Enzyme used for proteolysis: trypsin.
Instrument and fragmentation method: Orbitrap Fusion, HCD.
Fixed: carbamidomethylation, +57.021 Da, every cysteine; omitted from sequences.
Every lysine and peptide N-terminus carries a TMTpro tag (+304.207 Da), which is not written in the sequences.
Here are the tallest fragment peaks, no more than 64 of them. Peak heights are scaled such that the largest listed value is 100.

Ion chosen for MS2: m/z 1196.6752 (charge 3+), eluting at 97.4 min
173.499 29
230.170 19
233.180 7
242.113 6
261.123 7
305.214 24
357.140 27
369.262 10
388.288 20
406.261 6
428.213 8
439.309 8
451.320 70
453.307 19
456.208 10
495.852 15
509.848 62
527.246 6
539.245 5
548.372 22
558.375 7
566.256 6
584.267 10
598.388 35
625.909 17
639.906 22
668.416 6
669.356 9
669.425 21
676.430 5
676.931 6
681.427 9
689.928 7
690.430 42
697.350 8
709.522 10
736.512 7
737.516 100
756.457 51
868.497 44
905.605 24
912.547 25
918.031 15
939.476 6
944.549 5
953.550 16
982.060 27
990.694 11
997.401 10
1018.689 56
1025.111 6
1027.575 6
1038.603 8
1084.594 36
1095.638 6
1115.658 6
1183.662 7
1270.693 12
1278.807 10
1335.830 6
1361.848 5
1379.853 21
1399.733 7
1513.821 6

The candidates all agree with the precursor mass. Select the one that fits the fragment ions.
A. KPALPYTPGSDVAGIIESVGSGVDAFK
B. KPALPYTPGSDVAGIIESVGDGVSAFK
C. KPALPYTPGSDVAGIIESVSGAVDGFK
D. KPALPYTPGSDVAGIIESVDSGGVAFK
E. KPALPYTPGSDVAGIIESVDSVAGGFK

Option B: KPALPYTPGSDVAGIIESVGDGVSAFK. b and y ions that find a matching peak: 24 for A, 26 for B, 22 for C, 23 for D and 22 for E.

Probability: 99%
What each peak is: y1 at 451.320; y2 at 598.388; y3 at 669.425; y4 at 756.457; y6 at 912.547; y7 at 1027.575; y8 at 1084.594; y9 at 1183.662; y10 at 1270.693; y11 at 1399.733; b1 at 737.516; b1 2+ at 369.262; b3 at 905.605; b3 2+ at 453.307; b4 at 1018.689; b4 2+ at 509.848; b5 2+ at 558.375; b6 at 1278.807; b6 2+ at 639.906; b7 at 1379.853; b7 2+ at 690.430; b11 2+ at 868.497; b12 2+ at 918.031; b13 2+ at 953.550; b14 2+ at 982.060; b15 2+ at 1038.603; b7-H2O at 1361.848; b7-H2O 2+ at 681.427; b13-H2O 2+ at 944.549; a1 at 709.522; a4 at 990.694; int. PGS at 242.113; int. PY at 261.123; int. PGSD at 357.140; int. PGSDV at 456.208; int. PGSDVA at 527.246; cleaved tag at 305.214